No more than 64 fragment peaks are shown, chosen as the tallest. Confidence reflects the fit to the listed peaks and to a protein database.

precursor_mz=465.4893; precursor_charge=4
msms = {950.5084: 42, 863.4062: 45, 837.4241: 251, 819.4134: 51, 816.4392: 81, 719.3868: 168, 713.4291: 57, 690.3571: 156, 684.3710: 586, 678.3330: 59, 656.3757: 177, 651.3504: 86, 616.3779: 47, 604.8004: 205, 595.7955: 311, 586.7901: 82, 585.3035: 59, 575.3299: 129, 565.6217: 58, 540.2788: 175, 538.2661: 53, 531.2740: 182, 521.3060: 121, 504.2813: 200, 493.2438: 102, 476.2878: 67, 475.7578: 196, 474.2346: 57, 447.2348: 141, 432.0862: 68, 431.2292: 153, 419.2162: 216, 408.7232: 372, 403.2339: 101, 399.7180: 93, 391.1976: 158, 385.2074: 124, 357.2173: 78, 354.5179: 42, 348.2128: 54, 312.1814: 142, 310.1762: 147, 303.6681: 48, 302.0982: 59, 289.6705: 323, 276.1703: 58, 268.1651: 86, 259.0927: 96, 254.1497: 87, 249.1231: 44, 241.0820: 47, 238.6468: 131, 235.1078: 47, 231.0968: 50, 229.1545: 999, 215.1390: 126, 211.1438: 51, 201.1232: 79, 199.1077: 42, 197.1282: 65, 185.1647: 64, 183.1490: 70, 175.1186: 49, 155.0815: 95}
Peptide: FKDIFQ[+0.9840]EIFDKHYK, 99%
Modified residues: deamidation on Q6
Error: -1.1 ppm
Backbone bonds with an ion: 11 of 13
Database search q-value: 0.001
Organism: Homo sapiens
Measured neutral mass: 1857.928 Da
Identified fragments: [(595.7955, "y9-H2O^2"), (837.4241, "y6"), (419.2162, "y6^2"), (604.8004, "y9^2"), (504.2813, "b4"), (475.7578, "y7^2"), (531.2740, "y8-H2O^2"), (540.2788, "y8^2"), (391.1976, "b3"), (690.3571, "y5"), (310.1762, "y2"), (447.2348, "y3"), (575.3299, "y4"), (651.3504, "b5"), (476.2878, "a4"), (678.3330, "y10^2"), (276.1703, "b2"), (819.4134, "y6-H2O"), (950.5084, "y7")]

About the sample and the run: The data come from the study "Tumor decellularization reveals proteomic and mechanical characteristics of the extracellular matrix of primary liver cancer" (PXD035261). Taxonomy: Homo sapiens. Proteins were digested with trypsin. MS2 spectra: HCD, acquired on Orbitrap Fusion Lumos.